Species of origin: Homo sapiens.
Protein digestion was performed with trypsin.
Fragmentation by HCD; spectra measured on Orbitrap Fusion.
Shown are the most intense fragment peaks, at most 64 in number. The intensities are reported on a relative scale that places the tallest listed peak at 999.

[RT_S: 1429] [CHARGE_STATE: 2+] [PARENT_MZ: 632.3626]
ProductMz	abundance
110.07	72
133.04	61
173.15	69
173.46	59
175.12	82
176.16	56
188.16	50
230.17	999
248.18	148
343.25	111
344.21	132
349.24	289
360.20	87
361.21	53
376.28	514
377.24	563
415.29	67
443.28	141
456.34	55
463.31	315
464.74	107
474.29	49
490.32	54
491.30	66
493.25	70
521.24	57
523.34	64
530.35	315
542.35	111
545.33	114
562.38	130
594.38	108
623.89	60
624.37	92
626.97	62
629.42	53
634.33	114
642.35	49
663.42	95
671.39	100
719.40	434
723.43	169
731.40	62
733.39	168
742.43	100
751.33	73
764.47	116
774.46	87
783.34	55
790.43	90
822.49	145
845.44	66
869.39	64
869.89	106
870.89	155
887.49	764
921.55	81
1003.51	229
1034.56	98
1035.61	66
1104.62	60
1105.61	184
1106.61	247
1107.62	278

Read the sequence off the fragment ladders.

A neutral mass of 1262.711 Da follows from the precursor at m/z 632.3626 with charge 2+.

y ions in order from the C-terminus, measured from water plus a proton (19.018):
y1 376.28: +357.26 = K(+229.16)
y2 491.30: +115.02 = D
y4 719.40: +228.10 = tentatively D + L/I, or E + V, or M + P, or N + N, order unknown
y5 790.43: +71.03 = A
y6 887.49: +97.06 = P
Remaining mass between the last y ion and MH+: 376.23 = F with the terminal +229.16

With a proton (1.007) as the starting point, the b ladder from the N-terminus reads:
b1 377.24: +376.23 = F with the terminal +229.16
b2 474.29: +97.05 = P
b3 545.33: +71.04 = A

The steps fix (tmt)-FPA<gap 228.10>DK(tmt), where a mass stands for residues that they leave open.

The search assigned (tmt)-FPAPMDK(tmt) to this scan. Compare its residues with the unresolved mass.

Gap 228.10 -> PM (228.093)
Whole peptide: calculated 1262.710 Da, measured 1262.711.

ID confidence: very likely
Peak identities: 230.17 (cleaved tag) | 349.24 (a(1)) | 360.20 (y(4)²⁺) | 376.28 (y(1)) | 377.24 (b(1)) | 474.29 (b(2)) | 491.30 (y(2)) | 545.33 (b(3)) | 624.37 (b(4)-H2O) | 719.40 (y(4)) | 790.43 (y(5)) | 887.49 (y(6))